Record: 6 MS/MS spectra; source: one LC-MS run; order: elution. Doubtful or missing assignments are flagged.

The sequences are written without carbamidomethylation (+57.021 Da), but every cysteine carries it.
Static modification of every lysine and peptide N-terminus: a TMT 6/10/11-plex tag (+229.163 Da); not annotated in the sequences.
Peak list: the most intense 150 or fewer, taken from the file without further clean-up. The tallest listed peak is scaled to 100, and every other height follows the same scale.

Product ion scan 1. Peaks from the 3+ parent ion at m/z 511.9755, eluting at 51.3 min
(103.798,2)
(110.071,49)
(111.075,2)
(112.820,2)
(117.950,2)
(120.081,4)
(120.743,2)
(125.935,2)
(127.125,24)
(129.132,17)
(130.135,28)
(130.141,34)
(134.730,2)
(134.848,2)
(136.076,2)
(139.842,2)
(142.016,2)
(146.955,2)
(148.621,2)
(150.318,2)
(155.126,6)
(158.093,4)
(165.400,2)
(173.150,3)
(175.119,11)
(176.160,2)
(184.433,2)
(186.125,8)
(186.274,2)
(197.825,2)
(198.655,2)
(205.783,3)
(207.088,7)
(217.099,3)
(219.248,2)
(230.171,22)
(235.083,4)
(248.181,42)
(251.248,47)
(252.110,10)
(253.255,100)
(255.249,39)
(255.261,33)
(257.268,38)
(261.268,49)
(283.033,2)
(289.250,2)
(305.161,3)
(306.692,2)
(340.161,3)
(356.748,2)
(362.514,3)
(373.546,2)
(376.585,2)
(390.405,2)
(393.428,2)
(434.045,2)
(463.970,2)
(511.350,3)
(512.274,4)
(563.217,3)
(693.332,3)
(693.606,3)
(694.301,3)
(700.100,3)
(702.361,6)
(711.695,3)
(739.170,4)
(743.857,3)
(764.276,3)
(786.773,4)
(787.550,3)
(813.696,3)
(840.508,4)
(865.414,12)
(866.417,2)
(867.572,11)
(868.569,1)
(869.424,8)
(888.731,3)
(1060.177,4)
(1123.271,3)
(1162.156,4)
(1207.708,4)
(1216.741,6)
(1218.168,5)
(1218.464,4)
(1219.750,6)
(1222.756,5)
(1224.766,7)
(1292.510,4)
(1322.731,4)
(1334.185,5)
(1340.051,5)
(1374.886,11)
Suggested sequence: not identified

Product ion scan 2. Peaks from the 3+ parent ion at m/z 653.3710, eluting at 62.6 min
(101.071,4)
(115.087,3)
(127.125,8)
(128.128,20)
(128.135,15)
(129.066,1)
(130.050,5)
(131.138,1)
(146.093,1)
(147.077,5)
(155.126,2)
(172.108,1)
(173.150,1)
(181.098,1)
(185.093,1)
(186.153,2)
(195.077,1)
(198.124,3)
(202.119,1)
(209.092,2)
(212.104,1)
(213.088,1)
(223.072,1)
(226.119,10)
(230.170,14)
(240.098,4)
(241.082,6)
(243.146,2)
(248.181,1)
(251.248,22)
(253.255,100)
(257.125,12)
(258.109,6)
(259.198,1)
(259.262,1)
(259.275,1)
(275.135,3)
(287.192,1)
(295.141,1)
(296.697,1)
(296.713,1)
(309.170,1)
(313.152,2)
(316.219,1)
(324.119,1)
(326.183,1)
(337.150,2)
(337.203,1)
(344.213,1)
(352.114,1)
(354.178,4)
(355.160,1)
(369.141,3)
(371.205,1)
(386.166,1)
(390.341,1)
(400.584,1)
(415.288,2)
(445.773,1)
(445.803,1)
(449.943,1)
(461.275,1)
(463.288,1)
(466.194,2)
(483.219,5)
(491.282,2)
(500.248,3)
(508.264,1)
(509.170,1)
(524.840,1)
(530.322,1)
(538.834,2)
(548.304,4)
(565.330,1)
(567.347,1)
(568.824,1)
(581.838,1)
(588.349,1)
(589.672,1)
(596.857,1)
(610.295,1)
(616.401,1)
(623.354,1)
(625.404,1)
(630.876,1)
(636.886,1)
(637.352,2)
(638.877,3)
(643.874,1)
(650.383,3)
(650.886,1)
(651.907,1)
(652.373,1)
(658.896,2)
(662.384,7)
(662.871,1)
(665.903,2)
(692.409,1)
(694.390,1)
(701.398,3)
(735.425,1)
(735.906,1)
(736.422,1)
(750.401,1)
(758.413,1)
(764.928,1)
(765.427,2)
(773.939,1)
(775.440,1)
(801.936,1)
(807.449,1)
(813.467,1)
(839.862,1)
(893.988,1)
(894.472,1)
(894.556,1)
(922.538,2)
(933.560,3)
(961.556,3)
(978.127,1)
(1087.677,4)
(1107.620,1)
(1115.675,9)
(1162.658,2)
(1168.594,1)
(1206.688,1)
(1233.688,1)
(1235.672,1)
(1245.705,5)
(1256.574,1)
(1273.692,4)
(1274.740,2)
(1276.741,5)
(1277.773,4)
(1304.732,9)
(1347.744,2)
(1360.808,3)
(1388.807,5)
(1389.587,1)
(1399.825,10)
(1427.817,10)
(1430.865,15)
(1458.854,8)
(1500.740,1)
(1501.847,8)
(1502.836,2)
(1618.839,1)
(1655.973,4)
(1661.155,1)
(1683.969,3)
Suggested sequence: no reliable match

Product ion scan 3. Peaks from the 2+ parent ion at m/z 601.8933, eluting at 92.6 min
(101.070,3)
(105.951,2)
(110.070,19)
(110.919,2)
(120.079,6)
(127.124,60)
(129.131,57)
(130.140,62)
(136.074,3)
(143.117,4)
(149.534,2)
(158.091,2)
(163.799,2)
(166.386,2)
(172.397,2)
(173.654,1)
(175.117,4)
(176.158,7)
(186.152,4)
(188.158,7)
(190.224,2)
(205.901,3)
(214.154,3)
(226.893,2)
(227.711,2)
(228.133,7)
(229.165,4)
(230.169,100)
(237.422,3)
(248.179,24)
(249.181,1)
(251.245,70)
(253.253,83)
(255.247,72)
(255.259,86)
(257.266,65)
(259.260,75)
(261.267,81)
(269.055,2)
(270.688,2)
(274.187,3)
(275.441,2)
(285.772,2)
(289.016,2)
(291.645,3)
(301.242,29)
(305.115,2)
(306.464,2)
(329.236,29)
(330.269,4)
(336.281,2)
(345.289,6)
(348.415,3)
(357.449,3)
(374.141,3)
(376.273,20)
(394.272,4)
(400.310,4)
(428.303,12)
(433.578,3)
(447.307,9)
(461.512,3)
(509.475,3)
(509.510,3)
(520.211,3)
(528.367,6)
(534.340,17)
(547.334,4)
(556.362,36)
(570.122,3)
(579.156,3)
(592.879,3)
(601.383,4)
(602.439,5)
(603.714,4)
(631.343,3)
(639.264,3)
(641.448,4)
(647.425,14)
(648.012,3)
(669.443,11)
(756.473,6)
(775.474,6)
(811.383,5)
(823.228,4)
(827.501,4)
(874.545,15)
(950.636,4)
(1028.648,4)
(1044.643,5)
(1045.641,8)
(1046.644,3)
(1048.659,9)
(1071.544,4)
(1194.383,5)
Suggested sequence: VVQISAK, probability 90%
Interpreted peaks:
- 230.169: whole tag
- 130.140: tag reporter
- 127.124: tag reporter
- 129.131: tag reporter
- 556.362: b3+
- 301.242: a1+
- 329.236: b1+
- 376.273: y1+
- 534.340: y3+
- 874.545: y6+
- 647.425: y4+
- 428.303: b2+
- 669.443: b4+
- 447.307: y2+
- 756.473: b5+
- 775.474: y5+
- 528.367: a3+
- 827.501: b6+
- 641.448: a4+
- 400.310: a2+
- 101.070: Imm-Q
- 592.879: precursor-H2O++

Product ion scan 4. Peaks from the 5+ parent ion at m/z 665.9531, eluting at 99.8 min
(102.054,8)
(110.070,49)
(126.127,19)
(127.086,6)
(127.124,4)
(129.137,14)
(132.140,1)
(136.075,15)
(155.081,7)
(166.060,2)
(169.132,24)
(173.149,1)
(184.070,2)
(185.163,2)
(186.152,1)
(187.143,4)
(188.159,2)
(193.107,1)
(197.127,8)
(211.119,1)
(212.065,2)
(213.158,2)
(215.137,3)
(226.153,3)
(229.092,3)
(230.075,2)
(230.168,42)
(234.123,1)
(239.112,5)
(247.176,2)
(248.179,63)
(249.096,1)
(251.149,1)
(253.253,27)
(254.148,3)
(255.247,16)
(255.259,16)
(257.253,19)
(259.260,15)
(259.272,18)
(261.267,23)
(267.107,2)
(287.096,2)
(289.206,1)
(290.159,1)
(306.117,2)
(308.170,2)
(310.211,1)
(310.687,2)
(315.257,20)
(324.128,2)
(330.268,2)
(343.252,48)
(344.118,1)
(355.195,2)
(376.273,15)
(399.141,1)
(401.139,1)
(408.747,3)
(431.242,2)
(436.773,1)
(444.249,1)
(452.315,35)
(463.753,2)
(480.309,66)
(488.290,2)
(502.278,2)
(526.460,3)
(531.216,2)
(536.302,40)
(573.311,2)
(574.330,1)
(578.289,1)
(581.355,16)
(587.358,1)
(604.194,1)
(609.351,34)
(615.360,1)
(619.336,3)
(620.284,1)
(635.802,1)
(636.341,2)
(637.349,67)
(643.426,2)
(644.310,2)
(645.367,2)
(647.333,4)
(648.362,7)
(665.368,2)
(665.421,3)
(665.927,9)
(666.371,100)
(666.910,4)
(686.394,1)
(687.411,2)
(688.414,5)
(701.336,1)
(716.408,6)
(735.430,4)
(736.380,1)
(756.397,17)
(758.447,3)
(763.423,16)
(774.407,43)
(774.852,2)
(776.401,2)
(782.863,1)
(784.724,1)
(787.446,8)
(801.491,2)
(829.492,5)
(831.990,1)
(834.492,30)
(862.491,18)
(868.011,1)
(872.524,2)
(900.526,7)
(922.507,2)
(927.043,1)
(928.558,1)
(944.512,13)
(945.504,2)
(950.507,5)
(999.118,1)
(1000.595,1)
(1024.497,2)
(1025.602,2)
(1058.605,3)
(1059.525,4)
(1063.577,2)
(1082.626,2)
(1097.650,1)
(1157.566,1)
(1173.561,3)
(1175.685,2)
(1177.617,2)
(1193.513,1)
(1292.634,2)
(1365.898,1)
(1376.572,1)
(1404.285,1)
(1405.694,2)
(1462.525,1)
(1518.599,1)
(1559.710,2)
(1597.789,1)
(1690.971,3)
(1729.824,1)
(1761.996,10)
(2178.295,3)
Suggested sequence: IHYLCSTCGTHVSKNDKTCK, probability 85%
Interpreted peaks:
- 637.349: y3+
- 480.309: b2+
- 110.070: Imm-H
- 343.252: b1+
- 230.168: whole tag
- 536.302: y2+
- 452.315: a2+
- 315.257: a1+
- 126.127: tag reporter
- 376.273: y1+
- 136.075: Imm-Y
- 129.137: tag reporter
- 127.124: tag reporter
- 619.336: y3-H2O+
- 1559.710: b11+
- 1157.566: b16-H2O++

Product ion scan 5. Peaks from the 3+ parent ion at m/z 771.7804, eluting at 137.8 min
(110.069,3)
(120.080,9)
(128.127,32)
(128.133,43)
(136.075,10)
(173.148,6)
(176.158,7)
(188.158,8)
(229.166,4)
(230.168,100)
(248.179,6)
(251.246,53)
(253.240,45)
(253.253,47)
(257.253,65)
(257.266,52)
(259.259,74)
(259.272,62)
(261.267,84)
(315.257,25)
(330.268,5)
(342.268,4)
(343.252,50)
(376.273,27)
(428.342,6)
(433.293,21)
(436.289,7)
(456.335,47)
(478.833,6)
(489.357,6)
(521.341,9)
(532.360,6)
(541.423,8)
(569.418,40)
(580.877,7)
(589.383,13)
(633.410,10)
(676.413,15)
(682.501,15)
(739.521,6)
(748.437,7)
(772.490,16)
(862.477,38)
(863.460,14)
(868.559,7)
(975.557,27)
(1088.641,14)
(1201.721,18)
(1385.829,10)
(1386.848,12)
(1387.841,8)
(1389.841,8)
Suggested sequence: LLLENNADINRTNNLK, probability 75%
Interpreted peaks:
- 230.168: whole tag
- 343.252: b1+
- 456.335: b2+
- 128.133: tag reporter
- 569.418: b3+
- 128.127: tag reporter
- 376.273: y1+
- 315.257: a1+
- 1201.721: y8+
- 1088.641: y7+
- 541.423: a3+
- 489.357: y2+
- 428.342: a2+
Looks chimeric with: ILIIGESGVGK [z=2] - y2+ 433.293, y3+ 532.360, y4+ 589.383, y5+ 676.413, b4+ 682.501, b5+ 739.521, y7+ 862.477, b6+ 868.559, y8+ 975.557

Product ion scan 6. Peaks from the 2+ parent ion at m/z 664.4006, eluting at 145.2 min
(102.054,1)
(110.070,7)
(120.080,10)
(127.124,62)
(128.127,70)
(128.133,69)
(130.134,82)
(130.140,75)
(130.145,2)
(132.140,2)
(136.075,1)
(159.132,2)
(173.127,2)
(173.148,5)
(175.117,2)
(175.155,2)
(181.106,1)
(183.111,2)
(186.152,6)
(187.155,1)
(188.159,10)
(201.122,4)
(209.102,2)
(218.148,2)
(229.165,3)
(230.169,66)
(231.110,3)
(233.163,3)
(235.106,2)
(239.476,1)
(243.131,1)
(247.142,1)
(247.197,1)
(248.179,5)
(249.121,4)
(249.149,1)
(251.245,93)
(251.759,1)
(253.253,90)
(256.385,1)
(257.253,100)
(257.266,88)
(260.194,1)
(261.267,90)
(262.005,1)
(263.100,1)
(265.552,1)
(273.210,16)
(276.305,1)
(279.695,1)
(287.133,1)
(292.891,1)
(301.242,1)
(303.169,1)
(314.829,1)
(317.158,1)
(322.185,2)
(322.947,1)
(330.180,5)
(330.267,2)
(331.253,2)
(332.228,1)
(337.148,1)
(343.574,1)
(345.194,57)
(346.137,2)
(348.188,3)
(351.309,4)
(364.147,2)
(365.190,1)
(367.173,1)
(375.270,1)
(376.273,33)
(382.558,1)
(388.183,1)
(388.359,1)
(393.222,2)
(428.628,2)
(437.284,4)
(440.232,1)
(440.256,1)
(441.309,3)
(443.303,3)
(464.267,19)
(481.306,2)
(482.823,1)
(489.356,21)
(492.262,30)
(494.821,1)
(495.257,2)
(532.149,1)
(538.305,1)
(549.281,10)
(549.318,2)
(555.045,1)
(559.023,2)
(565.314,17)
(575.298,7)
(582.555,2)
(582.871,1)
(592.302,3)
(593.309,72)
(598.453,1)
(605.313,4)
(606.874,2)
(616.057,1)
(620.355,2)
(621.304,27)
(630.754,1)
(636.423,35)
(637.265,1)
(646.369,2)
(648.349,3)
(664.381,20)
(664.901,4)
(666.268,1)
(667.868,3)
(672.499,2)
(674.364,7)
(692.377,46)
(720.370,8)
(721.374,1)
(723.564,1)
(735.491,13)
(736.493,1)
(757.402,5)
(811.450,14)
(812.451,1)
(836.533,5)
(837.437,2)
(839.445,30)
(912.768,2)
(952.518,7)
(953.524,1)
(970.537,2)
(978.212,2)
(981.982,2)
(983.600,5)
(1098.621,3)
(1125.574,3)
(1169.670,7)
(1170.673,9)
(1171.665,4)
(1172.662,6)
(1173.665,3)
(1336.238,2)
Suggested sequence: DFTVFIK, probability 90%
Interpreted peaks:
- 130.134: tag reporter
- 130.140: tag reporter
- 593.309: b3+
- 128.127: tag reporter
- 128.133: tag reporter
- 230.169: whole tag
- 127.124: tag reporter
- 345.194: b1+
- 692.377: b4+
- 636.423: y3+
- 376.273: y1+
- 492.262: b2+
- 839.445: b5+
- 489.356: y2+
- 664.381: a4+
- 464.267: a2+
- 565.314: a3+
- 811.450: a5+
- 735.491: y4+
- 120.080: Imm-F
- 674.364: b4-H2O+
- 575.298: b3-H2O+
- 836.533: y5+
- 983.600: y6+
- 330.180: internal-FTV-H2O
- 348.188: internal-FTV
- 130.145: tag reporter
- 495.257: internal-FTVF
- 812.451: a5+ isotope
- 736.493: y4+ isotope

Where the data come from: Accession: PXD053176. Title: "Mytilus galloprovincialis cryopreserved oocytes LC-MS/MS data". The material is from Mytilus galloprovincialis. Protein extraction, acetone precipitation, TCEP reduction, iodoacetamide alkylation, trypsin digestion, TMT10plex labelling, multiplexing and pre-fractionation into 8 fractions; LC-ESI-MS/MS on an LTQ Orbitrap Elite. Sample conditions: material: oocytes; multiplexed conditions: seawater control, DMSO 1.5 M, ethylene glycol 1.5 M, each cryoprotectant with flash freezing or monitored slow freezing; fraction: 7. The digestion used trypsin. For these measurements the instrument was LTQ Orbitrap Elite.